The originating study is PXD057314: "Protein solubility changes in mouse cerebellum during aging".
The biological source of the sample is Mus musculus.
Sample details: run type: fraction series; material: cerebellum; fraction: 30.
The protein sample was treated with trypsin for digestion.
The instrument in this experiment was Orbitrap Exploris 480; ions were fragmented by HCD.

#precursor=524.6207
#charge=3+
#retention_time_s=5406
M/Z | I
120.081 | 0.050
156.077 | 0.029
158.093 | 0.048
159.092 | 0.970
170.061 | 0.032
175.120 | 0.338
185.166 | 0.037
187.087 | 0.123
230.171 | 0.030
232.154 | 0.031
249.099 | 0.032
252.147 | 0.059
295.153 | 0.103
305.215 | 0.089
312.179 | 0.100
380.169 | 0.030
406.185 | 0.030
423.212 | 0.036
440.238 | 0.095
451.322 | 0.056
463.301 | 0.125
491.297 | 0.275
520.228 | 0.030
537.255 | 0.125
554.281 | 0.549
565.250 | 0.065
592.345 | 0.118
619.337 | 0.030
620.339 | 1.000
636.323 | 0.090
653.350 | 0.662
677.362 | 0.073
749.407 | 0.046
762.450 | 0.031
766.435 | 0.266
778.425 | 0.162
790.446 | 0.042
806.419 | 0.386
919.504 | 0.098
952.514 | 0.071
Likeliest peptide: [TMTpro]-WEWLVNQHR
Confidence: 99%
Could also be: -
Modifications: a TMTpro tag on the N-terminus | Elemental formula: C67[13C]7H107N19[15N]2O17 | Matched intensity: 88%
Ion assignments:
- 175.120: y1
- 312.179: y2
- 440.238: y3
- 554.281: y4
- 653.350: y5
- 766.435: y6
- 952.514: y7
- 491.297: b1
- 620.339: b2
- 806.419: b3
- 919.504: b4
- 158.093: y1-NH3
- 295.153: y2-NH3
- 423.212: y3-NH3
- 537.255: y4-NH3
- 636.323: y5-NH3
- 749.407: y6-NH3
- 463.301: a1
- 592.345: a2
- 778.425: a3
- 380.169: internal NQH
- 159.092: W immonium
- 305.215: cleaved tag